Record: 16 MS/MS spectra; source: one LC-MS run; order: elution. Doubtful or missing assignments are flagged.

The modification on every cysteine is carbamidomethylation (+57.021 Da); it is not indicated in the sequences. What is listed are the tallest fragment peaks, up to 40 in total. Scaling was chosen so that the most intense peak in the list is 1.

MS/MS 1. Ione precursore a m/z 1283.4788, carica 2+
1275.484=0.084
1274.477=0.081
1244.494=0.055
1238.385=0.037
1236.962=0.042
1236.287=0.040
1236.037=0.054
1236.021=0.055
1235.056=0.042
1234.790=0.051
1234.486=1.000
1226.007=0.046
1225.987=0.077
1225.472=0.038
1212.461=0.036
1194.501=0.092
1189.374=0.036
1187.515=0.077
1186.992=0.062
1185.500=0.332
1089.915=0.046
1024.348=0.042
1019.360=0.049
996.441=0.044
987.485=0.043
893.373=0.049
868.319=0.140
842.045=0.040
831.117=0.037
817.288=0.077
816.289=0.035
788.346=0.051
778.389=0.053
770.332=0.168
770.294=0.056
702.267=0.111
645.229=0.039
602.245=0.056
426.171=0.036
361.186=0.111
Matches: {"AAEEQGDDQDSEKS[Phospho]KPAGS[Phospho]DGER": "tentative", "AAEEQGDDQDS[Phospho]EKSKPAGS[Phospho]DGER": "tentative"}
These differ only in where the modification sits.
Source protein: Heterogeneous nuclear ribonucleoprotein U-like protein 2 (HNRNPUL2, Q1KMD3)
Taxon: Homo sapiens
Peak labels for the leading candidate: 361.186 [y3], 602.245 [y6-H3PO4], 702.267 [y12-NH3++], 770.332 [y8-H3PO4], 816.289 [b8], 868.319 [y8], 1019.360 [y18++], 1212.461 [y21++], 1234.486 [parent-H3PO4++], 1274.477 [parent-H2O++], 1275.484 [b12]

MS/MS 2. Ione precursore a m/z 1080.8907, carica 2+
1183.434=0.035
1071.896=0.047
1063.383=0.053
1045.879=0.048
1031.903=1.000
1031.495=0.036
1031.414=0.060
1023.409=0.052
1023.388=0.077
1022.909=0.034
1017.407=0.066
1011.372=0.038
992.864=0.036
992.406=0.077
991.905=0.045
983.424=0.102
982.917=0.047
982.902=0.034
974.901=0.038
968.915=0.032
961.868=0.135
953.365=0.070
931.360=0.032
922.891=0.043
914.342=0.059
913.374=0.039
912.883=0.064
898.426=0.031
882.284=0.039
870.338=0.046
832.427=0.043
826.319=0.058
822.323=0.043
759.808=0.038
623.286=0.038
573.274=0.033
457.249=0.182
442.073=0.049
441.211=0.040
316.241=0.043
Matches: {"AS[Phospho]PSSPGRQDS[Phospho]DEDDGPQR": "tentative"}
Peak labels: 457.249 [y4], 826.319 [y14++], 912.883 [y17-H3PO4++], 913.374 [y8-H2O], 914.342 [y8-NH3], 931.360 [y8], 953.365 [y17-NH3++], 961.868 [y17++], 1031.903 [parent-H3PO4++], 1071.896 [parent-H2O++]

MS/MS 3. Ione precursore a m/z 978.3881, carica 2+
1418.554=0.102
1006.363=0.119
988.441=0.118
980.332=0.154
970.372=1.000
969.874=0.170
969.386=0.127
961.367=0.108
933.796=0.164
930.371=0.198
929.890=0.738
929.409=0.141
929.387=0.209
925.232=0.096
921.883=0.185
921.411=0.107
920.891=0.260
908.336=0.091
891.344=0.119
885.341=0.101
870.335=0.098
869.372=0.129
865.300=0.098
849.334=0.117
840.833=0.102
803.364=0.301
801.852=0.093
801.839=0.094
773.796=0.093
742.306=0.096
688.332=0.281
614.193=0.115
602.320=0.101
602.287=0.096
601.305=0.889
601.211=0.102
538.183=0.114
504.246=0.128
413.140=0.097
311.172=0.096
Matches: {"AAS[Phospho]VEEGDEGQDSPGGQSR": "good"}
Precursor error: +3.8 ppm
Source protein: 1-phosphatidylinositol 4,5-bisphosphate phosphodiesterase eta-2 (PLCH2, O75038)
Taxon: Homo sapiens
Peak labels: 311.172 [b4-H3PO4], 504.246 [y5], 538.183 [b5], 601.305 [y6], 688.332 [y7], 803.364 [y8], 870.335 [b9-H3PO4], 929.387 [parent-H3PO4++], 969.386 [parent-H2O++], 969.874 [parent-NH3++], 988.441 [y10], 1418.554 [y14]

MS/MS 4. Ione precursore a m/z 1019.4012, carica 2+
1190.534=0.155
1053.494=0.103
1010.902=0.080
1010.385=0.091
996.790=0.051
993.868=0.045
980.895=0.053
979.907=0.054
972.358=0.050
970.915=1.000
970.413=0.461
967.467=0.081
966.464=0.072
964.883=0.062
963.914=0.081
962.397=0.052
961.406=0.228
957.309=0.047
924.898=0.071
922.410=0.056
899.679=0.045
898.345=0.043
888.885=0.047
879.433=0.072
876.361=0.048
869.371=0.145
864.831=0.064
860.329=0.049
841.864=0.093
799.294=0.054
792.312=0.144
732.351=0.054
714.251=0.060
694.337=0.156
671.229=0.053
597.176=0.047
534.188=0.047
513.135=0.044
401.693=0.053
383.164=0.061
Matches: {"TSS[Phospho]SSCSAHSSFSSTGQPR": "tentative", "T[Phospho]SSSSCSAHSSFSSTGQPR": "speculative", "TS[Phospho]SSSCSAHSSFSSTGQPR": "speculative", "TSSSSCS[Phospho]AHSSFSSTGQPR": "speculative"}
These differ only in where the modification sits.
Peak labels for the leading candidate: 383.164 [internal SAHS], 841.864 [y16++], 879.433 [y8], 966.464 [y9], 967.467 [y9 13C], 970.413 [parent-H3PO4++], 970.915 [parent-H3PO4++ 13C], 1010.385 [parent-H2O++], 1053.494 [y10]

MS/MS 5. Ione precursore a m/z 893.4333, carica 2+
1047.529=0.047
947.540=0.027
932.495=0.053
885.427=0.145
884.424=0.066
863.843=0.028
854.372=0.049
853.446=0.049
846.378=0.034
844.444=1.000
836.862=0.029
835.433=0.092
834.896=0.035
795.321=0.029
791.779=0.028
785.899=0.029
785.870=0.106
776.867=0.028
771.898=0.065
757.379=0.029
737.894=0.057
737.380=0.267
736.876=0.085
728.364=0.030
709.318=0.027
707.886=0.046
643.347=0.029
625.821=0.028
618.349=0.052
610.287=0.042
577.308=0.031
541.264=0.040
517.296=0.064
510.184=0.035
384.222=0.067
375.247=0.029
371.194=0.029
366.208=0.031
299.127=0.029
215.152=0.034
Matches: {"SKS[Phospho]VKEDSNLTLQEK": "good"}
Precursor error: -2.1 ppm
Source protein: Ras GTPase-activating-like protein IQGAP1 (IQGAP1, P46940)
Taxon: Homo sapiens
Peak labels: 371.194 [internal LQE], 384.222 [b4-H3PO4], 517.296 [y4], 610.287 [b5], 618.349 [y5], 736.876 [y13-H3PO4++], 776.867 [y13-H2O++], 785.870 [y13++], 844.444 [parent-H3PO4++], 854.372 [b7], 884.424 [parent-H2O++], 932.495 [y8], 1047.529 [y9]

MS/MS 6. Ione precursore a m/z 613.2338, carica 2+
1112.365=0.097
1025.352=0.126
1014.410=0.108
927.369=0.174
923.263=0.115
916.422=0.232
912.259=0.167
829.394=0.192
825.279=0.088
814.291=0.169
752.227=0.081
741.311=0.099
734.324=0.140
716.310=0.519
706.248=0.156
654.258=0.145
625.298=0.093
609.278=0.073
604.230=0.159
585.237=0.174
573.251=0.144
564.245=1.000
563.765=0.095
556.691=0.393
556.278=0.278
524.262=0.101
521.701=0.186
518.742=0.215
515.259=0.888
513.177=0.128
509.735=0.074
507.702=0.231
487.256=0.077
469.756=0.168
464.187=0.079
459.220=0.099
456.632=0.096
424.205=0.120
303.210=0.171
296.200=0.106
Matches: {"ISICS[Phospho]S[Phospho]DKR": "firm"}
Precursor error: -6.6 ppm
Source protein: Histone deacetylase 1 (HDAC1, Q13547)
Taxon: Homo sapiens
Peak labels: 296.200 [b3-H2O], 303.210 [y2], 456.632 [y6++], 464.187 [y7-H3PO4++], 487.256 [y4-H3PO4], 507.702 [y8-H3PO4++], 513.177 [y7++], 556.691 [y8++], 564.245 [parent-H3PO4++], 585.237 [y4], 604.230 [parent-H2O++], 654.258 [y5-H3PO4], 752.227 [y5], 814.291 [y6-H3PO4], 825.279 [b7-H3PO4], 912.259 [y6], 923.263 [b7], 927.369 [y7-H3PO4], 1014.410 [y8-H3PO4], 1025.352 [y7], 1112.365 [y8]

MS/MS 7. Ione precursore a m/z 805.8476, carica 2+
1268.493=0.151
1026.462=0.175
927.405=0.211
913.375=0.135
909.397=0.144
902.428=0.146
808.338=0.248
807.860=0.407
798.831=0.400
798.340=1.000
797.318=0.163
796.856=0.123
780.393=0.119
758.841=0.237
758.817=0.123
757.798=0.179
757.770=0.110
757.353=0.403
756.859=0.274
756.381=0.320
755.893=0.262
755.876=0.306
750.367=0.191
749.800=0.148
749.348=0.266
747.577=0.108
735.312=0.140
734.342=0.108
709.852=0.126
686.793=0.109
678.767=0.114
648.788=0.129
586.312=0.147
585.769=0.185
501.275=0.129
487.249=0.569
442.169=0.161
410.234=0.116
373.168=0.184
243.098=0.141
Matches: {"AALSAS[Phospho]EGEEVPQDK": "tentative"}
Peak labels: 373.168 [y3-NH3], 487.249 [y4], 585.769 [y11-H3PO4++], 586.312 [y5], 756.859 [parent-H3PO4++], 796.856 [parent-H2O++], 927.405 [b10-H3PO4], 1026.462 [b11-H3PO4], 1268.493 [y11]

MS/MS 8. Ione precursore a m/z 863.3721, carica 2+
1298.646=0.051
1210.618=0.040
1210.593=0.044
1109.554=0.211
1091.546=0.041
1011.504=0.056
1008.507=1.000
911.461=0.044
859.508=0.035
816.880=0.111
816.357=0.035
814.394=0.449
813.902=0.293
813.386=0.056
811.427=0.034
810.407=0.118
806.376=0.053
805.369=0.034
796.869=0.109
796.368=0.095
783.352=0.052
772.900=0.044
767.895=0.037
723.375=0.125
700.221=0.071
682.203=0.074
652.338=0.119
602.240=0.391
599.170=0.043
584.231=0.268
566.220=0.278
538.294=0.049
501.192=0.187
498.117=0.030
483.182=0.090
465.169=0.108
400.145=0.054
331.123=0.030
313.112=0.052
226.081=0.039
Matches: {"SSSS[Phospho]STTPTSANSLYR": "speculative", "SSS[Phospho]SSTTPTSANSLYR": "speculative", "S[Phospho]SSSSTTPTSANSLYR": "speculative", "SS[Phospho]SSSTTPTSANSLYR": "speculative"}
These differ only in where the modification sits.
Source protein: Cingulin-like protein 1 (CGNL1, Q0VF96)
Taxon: Homo sapiens
Peak labels for the leading candidate: 331.123 [b4-H3PO4], 498.117 [b5-H2O], 538.294 [y4], 599.170 [b6-H2O], 652.338 [y5], 700.221 [b7-H2O], 723.375 [y6], 810.407 [y7], 911.461 [y8], 1008.507 [y9], 1091.546 [y10-H2O], 1109.554 [y10]

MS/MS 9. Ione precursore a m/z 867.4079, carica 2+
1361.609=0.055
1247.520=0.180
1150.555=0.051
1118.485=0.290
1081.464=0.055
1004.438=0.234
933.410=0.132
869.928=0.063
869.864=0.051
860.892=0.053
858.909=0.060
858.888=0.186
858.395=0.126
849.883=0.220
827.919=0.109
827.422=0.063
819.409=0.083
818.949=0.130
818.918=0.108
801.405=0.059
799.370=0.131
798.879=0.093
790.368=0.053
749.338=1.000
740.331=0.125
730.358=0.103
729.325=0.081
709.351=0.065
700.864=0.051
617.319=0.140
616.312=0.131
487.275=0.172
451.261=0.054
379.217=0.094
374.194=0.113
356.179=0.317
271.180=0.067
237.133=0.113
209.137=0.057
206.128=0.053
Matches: {"HVHLENATEY[Phospho]ATLR": "firm"}
Precursor error: +4.5 ppm
Source protein: Uncharacterized protein C11orf52 (C11orf52, Q96A22)
Taxon: Homo sapiens
Peak labels: 209.137 [a2], 237.133 [b2], 271.180 [y2-NH3], 356.179 [b3-H2O], 374.194 [b3], 487.275 [b4], 616.312 [b5], 730.358 [b6], 740.331 [y12-H2O++], 749.338 [y12++], 790.368 [y13-NH3++], 798.879 [y13++], 801.405 [b7], 858.395 [parent-H2O++], 858.888 [parent-NH3++], 933.410 [y7], 1004.438 [y8], 1118.485 [y9], 1247.520 [y10]

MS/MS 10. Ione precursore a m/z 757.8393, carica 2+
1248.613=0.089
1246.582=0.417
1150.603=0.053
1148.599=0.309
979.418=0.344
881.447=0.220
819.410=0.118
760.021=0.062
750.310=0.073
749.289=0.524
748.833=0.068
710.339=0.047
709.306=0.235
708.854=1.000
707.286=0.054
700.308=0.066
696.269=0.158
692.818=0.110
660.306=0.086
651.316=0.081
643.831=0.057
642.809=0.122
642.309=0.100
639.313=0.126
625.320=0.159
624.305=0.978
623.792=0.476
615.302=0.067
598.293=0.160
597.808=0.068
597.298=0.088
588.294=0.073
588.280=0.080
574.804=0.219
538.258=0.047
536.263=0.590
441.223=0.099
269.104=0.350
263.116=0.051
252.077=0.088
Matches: {"MHPGLPSVPT[Phospho]QDR": "good"}
Precursor error: -7.1 ppm
Source protein: Major facilitator superfamily domain-containing protein 4A (MFSD4A, Q8N468)
Taxon: Homo sapiens
Peak labels: 269.104 [b2], 441.223 [y8-H3PO4++], 536.263 [b5], 574.804 [y11-H3PO4++], 598.293 [y5-H3PO4], 615.302 [b6-H2O], 623.792 [y11++], 696.269 [y5], 708.854 [parent-H3PO4++], 748.833 [parent-H2O++], 819.410 [b8], 881.447 [y8-H3PO4], 979.418 [y8], 1148.599 [y11-H3PO4], 1246.582 [y11]

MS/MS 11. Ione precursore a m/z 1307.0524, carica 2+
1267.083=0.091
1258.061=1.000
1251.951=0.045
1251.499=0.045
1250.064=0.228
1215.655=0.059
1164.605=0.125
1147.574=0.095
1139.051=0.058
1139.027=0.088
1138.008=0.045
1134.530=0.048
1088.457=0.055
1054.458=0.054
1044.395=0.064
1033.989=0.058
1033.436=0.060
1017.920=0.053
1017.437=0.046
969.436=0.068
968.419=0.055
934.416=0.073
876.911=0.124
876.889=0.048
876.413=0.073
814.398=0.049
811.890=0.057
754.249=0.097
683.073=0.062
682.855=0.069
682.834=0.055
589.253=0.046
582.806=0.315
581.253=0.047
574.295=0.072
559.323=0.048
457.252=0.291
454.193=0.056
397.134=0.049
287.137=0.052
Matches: {"[Gln->pyro-Glu]-QEPIES[Phospho]DEEEAEPPREVEPGQR": "good"}
Precursor error: -0.5 ppm
Source protein: Histone deacetylase 4 (HDAC4, P56524)
Taxon: Homo sapiens
Peak labels: 457.252 [y4], 682.855 [y12++], 811.890 [y14++], 814.398 [y7], 876.413 [y15++], 876.911 [y15++ 13C], 968.419 [y17-H3PO4++], 1017.437 [y17++], 1138.008 [y20-H3PO4++], 1147.574 [y10-NH3], 1164.605 [y10], 1258.061 [parent-H3PO4++]

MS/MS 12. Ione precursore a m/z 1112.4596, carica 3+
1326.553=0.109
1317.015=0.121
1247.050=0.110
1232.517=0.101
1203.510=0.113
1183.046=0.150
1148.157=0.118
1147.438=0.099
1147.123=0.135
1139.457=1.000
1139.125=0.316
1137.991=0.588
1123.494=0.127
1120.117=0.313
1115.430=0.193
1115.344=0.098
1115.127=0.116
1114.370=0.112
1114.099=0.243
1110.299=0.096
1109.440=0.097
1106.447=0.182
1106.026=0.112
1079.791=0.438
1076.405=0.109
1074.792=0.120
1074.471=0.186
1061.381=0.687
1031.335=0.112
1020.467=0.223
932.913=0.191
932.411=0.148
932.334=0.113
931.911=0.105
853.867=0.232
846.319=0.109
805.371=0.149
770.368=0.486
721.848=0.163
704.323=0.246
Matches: {"TEQDPNCSEPDAEGVS[Phospho]PPPVESQTPMDVDK": "good"}
Precursor error: +1.2 ppm
Source protein: Homeobox protein PKNOX1 (PKNOX1, P55347)
Taxon: Homo sapiens
Peak labels: 704.323 [y6], 721.848 [y13++], 770.368 [y14++], 805.371 [y7], 853.867 [y15++], 931.911 [y17++], 932.334 [b8], 932.411 [y17++ 13C], 932.913 [y17++ 13C2], 1020.467 [y9], 1061.381 [b9], 1079.791 [parent-H3PO4+++], 1106.447 [parent-H2O+++], 1137.991 [y21++]

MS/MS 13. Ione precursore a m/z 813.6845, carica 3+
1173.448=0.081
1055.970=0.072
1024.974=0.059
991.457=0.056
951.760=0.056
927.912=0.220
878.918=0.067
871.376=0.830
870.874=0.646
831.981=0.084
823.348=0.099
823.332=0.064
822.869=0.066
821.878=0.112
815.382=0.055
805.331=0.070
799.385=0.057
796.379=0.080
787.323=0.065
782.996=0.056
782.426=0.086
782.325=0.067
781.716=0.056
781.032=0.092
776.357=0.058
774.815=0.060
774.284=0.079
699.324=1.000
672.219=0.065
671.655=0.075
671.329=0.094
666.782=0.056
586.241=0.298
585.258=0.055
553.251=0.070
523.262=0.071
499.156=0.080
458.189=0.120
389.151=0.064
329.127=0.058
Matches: {"AEEQQLPPPLS[Phospho]PPSPST[Phospho]PNHR": "speculative", "AEEQQLPPPLS[Phospho]PPS[Phospho]PSTPNHR": "speculative", "AEEQQLPPPLS[Phospho]PPSPS[Phospho]TPNHR": "speculative", "AEEQQLPPPLSPPS[Phospho]PST[Phospho]PNHR": "speculative"}
These differ only in where the modification sits.
Source protein: Myosin phosphatase Rho-interacting protein (MPRIP, Q6WCQ1)
Taxon: Homo sapiens
Peak labels for the leading candidate: 458.189 [b4], 523.262 [y4], 585.258 [y10++], 586.241 [b5], 671.329 [a6], 699.324 [b6], 774.284 [y6-NH3], 781.032 [parent-H3PO4+++], 796.379 [b7], 821.878 [y15-H3PO4++], 870.874 [y15++], 871.376 [y15++ 13C], 991.457 [y17++]

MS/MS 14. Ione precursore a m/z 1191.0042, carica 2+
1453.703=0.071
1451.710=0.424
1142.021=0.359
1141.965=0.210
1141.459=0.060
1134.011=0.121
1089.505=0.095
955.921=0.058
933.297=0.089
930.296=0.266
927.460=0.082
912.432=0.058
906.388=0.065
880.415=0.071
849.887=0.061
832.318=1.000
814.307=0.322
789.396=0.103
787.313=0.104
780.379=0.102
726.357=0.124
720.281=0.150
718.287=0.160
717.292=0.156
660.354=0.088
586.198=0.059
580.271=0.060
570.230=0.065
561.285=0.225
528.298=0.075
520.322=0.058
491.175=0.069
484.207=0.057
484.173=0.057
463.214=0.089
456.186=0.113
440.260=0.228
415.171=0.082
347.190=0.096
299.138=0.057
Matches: {"GGS[Phospho]TGGGGGFDPPPAYHEVVDAEK": "tentative", "GGST[Phospho]GGGGGFDPPPAYHEVVDAEK": "speculative"}
These differ only in where the modification sits.
Source protein: Ubiquitin carboxyl-terminal hydrolase 24 (USP24, Q9UPU5)
Taxon: Homo sapiens
Peak labels for the leading candidate: 347.190 [y3], 456.186 [b7-H3PO4], 561.285 [y5], 570.230 [b9-H3PO4], 660.354 [y6], 717.292 [b10-H3PO4], 726.357 [y13++], 789.396 [y7], 832.318 [b11-H3PO4], 930.296 [b11], 1142.021 [parent-H3PO4++], 1451.710 [y13]

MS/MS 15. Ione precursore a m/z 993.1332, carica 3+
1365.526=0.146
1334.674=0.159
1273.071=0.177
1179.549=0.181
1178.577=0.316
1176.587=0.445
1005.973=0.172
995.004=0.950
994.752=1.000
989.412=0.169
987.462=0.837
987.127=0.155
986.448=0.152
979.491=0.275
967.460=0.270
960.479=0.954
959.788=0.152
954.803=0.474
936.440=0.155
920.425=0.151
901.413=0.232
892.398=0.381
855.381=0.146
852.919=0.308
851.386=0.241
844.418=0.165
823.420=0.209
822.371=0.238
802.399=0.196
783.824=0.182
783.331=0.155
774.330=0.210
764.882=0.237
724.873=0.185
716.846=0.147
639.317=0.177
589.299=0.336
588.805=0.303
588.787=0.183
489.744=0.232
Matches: {"LSVGS[Phospho]VTSRPST[Phospho]PTLGTPTPQTMSVSTK": "speculative", "LS[Phospho]VGSVTSRPST[Phospho]PTLGTPTPQTMSVSTK": "speculative", "LSVGS[Phospho]VTSRPS[Phospho]TPTLGTPTPQTMSVSTK": "speculative", "LS[Phospho]VGSVTSRPS[Phospho]TPTLGTPTPQTMSVSTK": "speculative"}
These differ only in where the modification sits.
Peak labels for the leading candidate: 489.744 [y9++], 588.805 [y11++], 639.317 [y12++], 716.846 [b14-H3PO4++], 822.371 [b15++], 823.420 [y16++], 892.398 [b17-H2O++], 901.413 [b17++], 960.479 [parent-H3PO4+++], 967.460 [b9], 987.127 [parent-H2O+++], 987.462 [parent-NH3+++], 1005.973 [y19++], 1176.587 [y11], 1334.674 [y13]

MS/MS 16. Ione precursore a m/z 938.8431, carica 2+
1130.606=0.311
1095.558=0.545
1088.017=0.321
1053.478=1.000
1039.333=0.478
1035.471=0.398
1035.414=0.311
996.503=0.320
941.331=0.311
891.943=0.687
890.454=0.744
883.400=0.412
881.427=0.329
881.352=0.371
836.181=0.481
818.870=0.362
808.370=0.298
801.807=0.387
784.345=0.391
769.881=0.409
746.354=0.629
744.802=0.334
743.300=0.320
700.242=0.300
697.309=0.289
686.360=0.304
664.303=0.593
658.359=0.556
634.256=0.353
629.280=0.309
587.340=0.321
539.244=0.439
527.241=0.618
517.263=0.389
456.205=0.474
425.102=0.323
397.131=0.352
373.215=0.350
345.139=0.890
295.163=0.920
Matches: {"SQESLTS[Phospho]QES[Phospho]EDTYL": "speculative", "SQES[Phospho]LTSQES[Phospho]EDTYL": "speculative", "SQES[Phospho]LTS[Phospho]QESEDTYL": "speculative", "SQESLT[Phospho]SQES[Phospho]EDTYL": "speculative"}
These differ only in where the modification sits.
Peak labels for the leading candidate: 295.163 [y2], 345.139 [b3], 527.241 [b5-H2O], 629.280 [b6-NH3]

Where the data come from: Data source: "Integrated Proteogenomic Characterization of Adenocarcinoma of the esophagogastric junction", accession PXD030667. Sample: Homo sapiens. The sample was digested using trypsin. Which instrument? autoflex.